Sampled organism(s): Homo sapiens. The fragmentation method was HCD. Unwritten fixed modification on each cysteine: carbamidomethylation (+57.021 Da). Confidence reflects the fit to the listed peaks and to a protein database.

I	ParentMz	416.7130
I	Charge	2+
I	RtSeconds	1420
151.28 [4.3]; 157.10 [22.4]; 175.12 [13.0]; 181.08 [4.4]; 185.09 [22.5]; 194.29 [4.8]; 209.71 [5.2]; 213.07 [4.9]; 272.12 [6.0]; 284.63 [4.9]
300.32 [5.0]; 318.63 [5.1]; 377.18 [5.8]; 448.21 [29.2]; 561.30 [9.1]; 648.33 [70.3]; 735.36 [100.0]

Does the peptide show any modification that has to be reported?
No reportable modification.

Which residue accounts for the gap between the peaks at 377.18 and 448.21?
A difference of 71.03 is observed; it matches alanine (A), residue mass 71.04.

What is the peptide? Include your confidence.
PSSLASDR
Conf.: almost certain, 99%
Alternatives: none

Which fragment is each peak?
{"y1": 175.12, "y3": 377.18, "y4": 448.21, "y5": 561.30, "y6": 648.33, "y7": 735.36, "b2": 185.09, "b3": 272.12, "a2": 157.10}